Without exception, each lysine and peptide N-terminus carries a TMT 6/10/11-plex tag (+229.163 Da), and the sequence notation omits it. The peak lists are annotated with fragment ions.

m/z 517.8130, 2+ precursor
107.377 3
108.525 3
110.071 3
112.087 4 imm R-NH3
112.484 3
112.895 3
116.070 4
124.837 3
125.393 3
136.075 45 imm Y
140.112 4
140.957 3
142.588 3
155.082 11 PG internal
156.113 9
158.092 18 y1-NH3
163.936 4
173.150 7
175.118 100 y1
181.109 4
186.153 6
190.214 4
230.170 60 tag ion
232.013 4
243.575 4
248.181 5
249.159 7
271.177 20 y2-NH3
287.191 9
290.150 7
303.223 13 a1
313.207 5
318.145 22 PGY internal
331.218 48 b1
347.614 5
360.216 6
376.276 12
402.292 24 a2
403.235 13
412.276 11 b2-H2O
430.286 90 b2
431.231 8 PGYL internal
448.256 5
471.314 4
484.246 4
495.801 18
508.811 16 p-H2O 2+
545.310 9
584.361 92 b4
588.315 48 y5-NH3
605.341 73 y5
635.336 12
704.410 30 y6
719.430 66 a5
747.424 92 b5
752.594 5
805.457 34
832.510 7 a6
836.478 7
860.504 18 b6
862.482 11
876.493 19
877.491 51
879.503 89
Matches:
#1 TVPGYLR	very likely, 90%
Molecular formula: C45[13C]4H80N11[15N]O12
Precursor error: -0.8 ppm
Share of listed intensity explained: 69%
Protein: Multivesicular body subunit 12A (MVB12A, A0A8C0SNJ0)
Position in protein: 233-239
Organism: Canis lupus
Neutral mass: 1033.611 Da

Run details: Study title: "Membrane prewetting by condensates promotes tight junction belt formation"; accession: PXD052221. Taxon: Canis lupus familiaris. Experimental condition: strain: MDCK-II. Proteins were subjected to digestion with trypsin. Instrument: Orbitrap Fusion Lumos.